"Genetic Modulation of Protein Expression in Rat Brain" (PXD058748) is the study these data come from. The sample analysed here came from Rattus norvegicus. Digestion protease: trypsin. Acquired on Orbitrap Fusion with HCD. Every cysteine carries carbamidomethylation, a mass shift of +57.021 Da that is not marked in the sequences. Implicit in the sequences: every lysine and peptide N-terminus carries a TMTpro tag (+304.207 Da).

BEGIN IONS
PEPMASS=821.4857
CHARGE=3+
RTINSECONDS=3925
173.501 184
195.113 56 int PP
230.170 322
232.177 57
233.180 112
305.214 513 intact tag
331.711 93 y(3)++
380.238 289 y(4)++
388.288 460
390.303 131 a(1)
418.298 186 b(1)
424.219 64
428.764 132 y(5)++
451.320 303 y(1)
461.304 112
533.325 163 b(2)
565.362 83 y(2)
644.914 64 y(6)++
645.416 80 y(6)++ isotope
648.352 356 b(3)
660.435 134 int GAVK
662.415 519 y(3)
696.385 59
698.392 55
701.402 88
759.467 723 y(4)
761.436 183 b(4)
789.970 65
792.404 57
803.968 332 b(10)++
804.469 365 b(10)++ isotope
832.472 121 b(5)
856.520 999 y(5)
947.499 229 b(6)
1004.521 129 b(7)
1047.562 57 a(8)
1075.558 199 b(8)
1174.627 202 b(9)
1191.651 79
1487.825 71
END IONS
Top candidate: IDDIADGAVKPPPNK
Assignment confidence: very strong
Intensity explained: 79%; Order taken from the database: none